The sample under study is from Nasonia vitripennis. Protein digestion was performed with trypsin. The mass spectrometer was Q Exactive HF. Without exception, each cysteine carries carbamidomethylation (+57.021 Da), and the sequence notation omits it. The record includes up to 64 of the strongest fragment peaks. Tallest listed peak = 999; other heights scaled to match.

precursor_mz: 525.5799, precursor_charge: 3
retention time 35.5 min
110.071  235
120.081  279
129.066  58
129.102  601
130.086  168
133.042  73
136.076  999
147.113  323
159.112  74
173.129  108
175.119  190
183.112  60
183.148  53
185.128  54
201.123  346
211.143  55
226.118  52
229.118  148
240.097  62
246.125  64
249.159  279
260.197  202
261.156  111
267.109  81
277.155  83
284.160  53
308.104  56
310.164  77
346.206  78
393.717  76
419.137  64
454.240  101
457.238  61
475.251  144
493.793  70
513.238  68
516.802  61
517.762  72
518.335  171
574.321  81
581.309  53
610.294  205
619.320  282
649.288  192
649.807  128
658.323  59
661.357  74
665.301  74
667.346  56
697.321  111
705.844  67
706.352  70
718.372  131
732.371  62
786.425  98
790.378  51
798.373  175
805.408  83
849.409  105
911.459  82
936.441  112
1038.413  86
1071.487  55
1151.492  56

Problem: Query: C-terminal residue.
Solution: Lysine [K].

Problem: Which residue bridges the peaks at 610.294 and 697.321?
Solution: For a gap of 87.027, the match is serine (S), with residue mass 87.032.

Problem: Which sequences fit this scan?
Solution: VEQFCLTSPHDNK (prob. 99%)

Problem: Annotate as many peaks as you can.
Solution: 147.11 -> y1, 261.16 -> y2, 513.24 -> y4, 610.29 -> y5, 697.32 -> y6, 798.37 -> y7, 911.46 -> y8, 1071.49 -> y9, 229.12 -> b2, 129.10 -> y1-H2O, 130.09 -> y1-NH3, 665.30 -> y11-NH3(2+), 201.12 -> a2, 110.07 -> H immonium, 120.08 -> F immonium, 133.04 -> C(cam) immonium
Probably co-isolated: KLYIYSSGSVEAQK (3+, m/z 524.95): 346.21 -> y3, 475.25 -> y4, 518.34 -> b4, 574.32 -> y5, 718.37 -> y7, 805.41 -> y8